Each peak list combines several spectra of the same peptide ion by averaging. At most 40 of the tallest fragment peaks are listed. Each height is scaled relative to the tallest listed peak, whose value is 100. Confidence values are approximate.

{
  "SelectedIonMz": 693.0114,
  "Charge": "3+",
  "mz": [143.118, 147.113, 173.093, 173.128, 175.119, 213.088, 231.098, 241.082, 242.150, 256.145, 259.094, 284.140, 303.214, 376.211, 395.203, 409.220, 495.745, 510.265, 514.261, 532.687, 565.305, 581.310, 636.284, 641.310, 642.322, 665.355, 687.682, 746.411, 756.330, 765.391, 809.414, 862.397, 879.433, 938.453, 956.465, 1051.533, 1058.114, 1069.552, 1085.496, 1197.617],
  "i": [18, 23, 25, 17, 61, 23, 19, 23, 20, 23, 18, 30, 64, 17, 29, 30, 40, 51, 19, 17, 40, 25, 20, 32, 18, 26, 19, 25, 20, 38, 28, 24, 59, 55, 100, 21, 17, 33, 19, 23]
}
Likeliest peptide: EEALRVEELQN(+0.98)AEFDRK [very likely]; else EEALRVEELQ(+0.98)NAEFDRK [long shot]
These differ only in where the modification sits.
Mods: deamidation on N11
Molecular formula: C88H141N25O33
Theoretical neutral mass: 2076.0124 Da
Backbone bonds with an ion: 8 of 16
Protein: ATP-binding protein Uup (uup, P43672)
Protein positions: 246-262
Taxon: Escherichia coli
Order not shown by the fragments: A3-E8, A12-E13, F14-D15
Peak annotations, assuming the first:
b_8 956.47
y_2 303.21
b_8-H2O 938.45
y_8-H2O^2 495.75
y_4 565.31
y_6 765.39
b_9 1069.55
b_7-H2O 809.41
b_5-H2O 581.31
y_7-H2O 862.40
b_2-H2O 241.08
b_10 1197.62
y_1 147.11
b_9-H2O 1051.53
internal-LQ 242.15
a_2 231.10
internal-RVEE 514.26
b_2 259.09

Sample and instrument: Biological source: Escherichia coli. Note that fragmentation was by HCD.